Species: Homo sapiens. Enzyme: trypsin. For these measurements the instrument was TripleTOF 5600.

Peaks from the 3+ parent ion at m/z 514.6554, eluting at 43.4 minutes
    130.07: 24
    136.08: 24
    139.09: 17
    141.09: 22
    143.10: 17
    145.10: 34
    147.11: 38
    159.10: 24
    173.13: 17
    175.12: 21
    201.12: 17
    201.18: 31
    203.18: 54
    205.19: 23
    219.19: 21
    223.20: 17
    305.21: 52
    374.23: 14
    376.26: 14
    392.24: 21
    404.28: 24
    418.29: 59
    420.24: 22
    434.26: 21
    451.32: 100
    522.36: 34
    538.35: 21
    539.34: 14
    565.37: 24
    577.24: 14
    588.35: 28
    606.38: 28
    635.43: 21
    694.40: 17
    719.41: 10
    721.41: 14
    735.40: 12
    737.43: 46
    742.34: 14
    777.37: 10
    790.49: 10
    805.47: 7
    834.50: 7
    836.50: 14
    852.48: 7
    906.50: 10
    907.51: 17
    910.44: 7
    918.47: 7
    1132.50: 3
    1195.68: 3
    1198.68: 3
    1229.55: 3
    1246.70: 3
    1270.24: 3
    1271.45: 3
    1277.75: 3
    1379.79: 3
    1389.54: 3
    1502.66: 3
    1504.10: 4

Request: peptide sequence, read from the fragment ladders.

Converting the precursor at m/z 514.6554 (3+) to neutral mass gives 1540.944 Da.

Here is the y series, read from the C-terminus and starting from water plus a proton (19.018):
y1 451.32: +432.30 = K(+304.21)
y2 522.36: +71.04 = A
y3 635.43: +113.07 = L/I
Beyond the last y ion, up to the whole peptide (MH+): 906.52 = an unresolved gap

Series: b; read from: N-terminus; start: a proton (1.007):
b1 392.24: +391.23 = S with the terminal +304.21
b3 606.38: +214.14 = possibly L/I + T (order not shown)
b4 737.43: +131.05 = M
b5 836.50: +99.07 = V

Given the precursor mass, the b ion at 836.50 and the y ion at 635.43 break bonds that are 71.03 apart: A

Sequence with mass gaps: [+304.2054]-S[214.14 Da]MVALAK[+304.2054]. L = Leu or Ile.

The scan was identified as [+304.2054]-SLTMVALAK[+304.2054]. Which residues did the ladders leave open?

- LT: calculated 214.132, observed 214.14
The peptide's calculated mass is 1540.947 Da.

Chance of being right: 99%
Peaks accounted for: y1 +K[+304.2054] (451.32), y2 +A (522.36), y3 +L (635.43), b1 +[+304.2054]-S (392.24), b3 +LT (606.38), b4 +M (737.43), b5 +V (836.50), b6 +A (907.51), b4-H2O (719.41), cleaved tag (305.21)